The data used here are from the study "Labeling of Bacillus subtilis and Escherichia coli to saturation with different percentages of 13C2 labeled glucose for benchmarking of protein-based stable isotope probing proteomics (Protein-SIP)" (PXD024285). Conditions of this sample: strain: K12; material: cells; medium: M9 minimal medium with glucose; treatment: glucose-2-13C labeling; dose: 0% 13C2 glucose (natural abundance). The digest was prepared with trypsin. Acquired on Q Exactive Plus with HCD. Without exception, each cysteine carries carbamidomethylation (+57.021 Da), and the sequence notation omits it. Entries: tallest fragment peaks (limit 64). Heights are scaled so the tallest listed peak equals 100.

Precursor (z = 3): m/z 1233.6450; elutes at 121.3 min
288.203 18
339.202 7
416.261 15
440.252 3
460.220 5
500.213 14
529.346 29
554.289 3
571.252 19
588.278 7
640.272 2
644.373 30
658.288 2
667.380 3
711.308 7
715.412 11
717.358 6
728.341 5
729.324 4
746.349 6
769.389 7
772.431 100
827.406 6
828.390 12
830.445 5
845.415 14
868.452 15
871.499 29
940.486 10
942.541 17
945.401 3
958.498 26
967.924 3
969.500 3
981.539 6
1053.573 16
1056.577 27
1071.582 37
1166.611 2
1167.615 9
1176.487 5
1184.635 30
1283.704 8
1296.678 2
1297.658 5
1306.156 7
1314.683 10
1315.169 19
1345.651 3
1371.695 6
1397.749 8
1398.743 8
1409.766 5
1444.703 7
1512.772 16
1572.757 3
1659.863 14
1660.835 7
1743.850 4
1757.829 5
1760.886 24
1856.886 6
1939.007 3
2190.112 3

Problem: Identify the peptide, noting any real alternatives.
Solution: QYGPAASAVILPQLTSQNVTFDNVQNAVGADLQIR
Estimated confidence: 0.99

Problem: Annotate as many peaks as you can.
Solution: y2 (288.20), int(LPQ) (339.20), y3 (416.26), int(PQLT) (440.25), b5-NH3 (500.21), y4 (529.35), b6-NH3 (571.25), b6 (588.28), y5 (644.37), b7-NH3 (658.29), y6 (715.41), b8-H2O (728.34), b8-NH3 (729.32), b8 (746.35), y7 (772.43), b9-H2O (827.41), b9-NH3 (828.39), b9 (845.42), y8 (871.50), b10-H2O (940.49), y9 (942.54), b10 (958.50), b11-H2O (1053.57), y10 (1056.58), b11 (1071.58), y11-NH3 (1167.62), y11 (1184.64), y12 (1283.70), b13 (1296.68), y24-NH3 2+ (1306.16), y24 2+ (1314.68), y13 (1397.75), y13 13C (1398.74), b14 (1409.77), y14 (1512.77), y15 (1659.86), y16-NH3 (1743.85), y16 (1760.89), b19 (1939.01)

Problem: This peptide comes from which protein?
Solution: Formate-dependent phosphoribosylglycinamide formyltransferase (purT, Q8XCJ9, Escherichia coli), residues 317 to 351.